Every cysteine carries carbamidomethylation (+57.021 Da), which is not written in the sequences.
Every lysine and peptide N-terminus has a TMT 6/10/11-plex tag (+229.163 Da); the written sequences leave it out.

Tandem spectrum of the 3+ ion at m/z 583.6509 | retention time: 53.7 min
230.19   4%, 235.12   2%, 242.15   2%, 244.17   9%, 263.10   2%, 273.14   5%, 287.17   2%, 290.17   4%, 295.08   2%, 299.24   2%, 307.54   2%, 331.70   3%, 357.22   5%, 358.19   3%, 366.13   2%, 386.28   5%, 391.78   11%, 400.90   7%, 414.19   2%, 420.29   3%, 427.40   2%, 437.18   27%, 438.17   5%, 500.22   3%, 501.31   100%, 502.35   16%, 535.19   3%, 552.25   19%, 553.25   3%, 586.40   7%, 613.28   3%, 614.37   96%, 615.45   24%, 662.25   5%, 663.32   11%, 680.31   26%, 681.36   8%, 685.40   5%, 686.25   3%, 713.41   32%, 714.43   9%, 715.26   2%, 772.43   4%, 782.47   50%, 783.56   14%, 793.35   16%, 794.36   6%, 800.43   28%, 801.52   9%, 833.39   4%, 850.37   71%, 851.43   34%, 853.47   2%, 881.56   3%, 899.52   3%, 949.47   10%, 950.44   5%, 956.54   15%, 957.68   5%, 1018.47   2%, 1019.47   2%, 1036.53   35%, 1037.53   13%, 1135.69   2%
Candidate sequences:
1. GVDIVSVGLQDFDR - 0.99
Monoisotopic mass: 1747.9308 Da
Mass error: +0.1 ppm
Explained intensity: 90%
Bond coverage: 12 of 13
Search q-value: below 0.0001
From protein: Collagen alpha-4(VI) chain (Col6a4, A2AX52)
Location: 561-574
Organism: Mus musculus
Fragment annotation: y(2) at 290.17; y(3) at 437.18; y(4) at 552.25; y(5) at 680.31; y(6) at 793.35; y(7) at 850.37; y(8) at 949.47; y(9) at 1036.53; b(1) at 287.17; b(2) at 386.28; b(3) at 501.31; b(4) at 614.37; b(5) at 713.41; b(6) at 800.43; b(7) at 899.52; b(8) at 956.54; y(2)-NH3 at 273.14; y(5)-H2O at 662.25; y(5)-NH3 at 663.32; y(7)-NH3 at 833.39; b(6)-H2O at 782.47; b(7)-H2O at 881.56; a(4) at 586.40; a(5) at 685.40; a(6) at 772.43; y(3) M+1 at 438.17; b(3) M+1 at 502.35; y(4) M+1 at 553.25; b(4) M+1 at 615.45; y(5) M+1 at 681.36; b(5) M+1 at 714.43; b(6)-H2O M+1 at 783.56; y(6) M+1 at 794.36; b(6) M+1 at 801.52; y(7) M+1 at 851.43; y(8) M+1 at 950.44; b(8) M+1 at 957.68; y(9) M+1 at 1037.53

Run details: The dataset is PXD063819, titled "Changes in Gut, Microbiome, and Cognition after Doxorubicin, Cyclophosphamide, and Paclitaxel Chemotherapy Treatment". Sample from Mus musculus. Protease used: trypsin. Spectrometer: Orbitrap Eclipse. The fragment scans are low resolution (about ±0.5 m/z).